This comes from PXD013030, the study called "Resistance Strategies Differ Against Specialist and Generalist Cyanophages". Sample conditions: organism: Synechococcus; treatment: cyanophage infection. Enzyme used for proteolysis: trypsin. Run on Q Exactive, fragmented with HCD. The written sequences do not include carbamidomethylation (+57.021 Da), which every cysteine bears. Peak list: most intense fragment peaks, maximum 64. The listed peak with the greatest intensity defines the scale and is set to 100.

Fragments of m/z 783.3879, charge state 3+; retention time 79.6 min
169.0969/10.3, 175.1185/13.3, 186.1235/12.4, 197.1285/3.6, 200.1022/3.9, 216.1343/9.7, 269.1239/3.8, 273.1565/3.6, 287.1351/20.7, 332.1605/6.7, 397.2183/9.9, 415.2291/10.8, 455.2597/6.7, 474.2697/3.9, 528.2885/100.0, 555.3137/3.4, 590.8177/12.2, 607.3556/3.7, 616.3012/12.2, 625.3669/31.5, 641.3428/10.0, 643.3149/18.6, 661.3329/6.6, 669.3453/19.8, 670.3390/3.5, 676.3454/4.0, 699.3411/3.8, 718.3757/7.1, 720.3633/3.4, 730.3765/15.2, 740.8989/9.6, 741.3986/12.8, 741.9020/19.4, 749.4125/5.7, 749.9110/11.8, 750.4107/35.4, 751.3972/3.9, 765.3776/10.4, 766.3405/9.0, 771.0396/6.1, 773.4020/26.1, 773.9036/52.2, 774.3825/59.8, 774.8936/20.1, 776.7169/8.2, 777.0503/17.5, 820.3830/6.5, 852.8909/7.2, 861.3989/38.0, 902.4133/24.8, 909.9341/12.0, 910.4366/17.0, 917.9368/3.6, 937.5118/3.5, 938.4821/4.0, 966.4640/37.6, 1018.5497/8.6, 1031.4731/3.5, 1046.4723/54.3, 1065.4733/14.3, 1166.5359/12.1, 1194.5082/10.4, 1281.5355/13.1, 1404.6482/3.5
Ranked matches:
- AAGSKPIPTNKDTYQMDPANAR via the M+2 peak	0.99
Mods: none
Molecular formula: C99H160N30O34S
Intensity explained: 49%
Cleavages seen: 13 of 21
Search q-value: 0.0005
Observed mass: 2347.142 Da (M+2 peak)
Order not fixed by the main ion series: A1-G3, P8-N10, Q15-M16, P18-A21
Fragment matches: 169.0969 internal PA; 175.1185 y1; 200.1022 b3; 216.1343 internal SK; 269.1239 b4-H2O; 273.1565 internal GSK; 287.1351 b4; 397.2183 b5-H2O; 415.2291 b5; 528.2885 y5; 590.8177 b12++; 607.3556 b7-H2O; 625.3669 b7; 641.3428 b13++; 643.3149 y6; 776.7169 p-H2O+++; 777.0503 p-NH3+++; 852.8909 y15-NH3++; 861.3989 y15++; 902.4133 y8; 909.9341 b17++; 910.4366 b17++ M+1; 917.9368 y16++; 937.5118 b10; 966.4640 y17++; 1065.4733 y9; 1166.5359 y10; 1281.5355 y11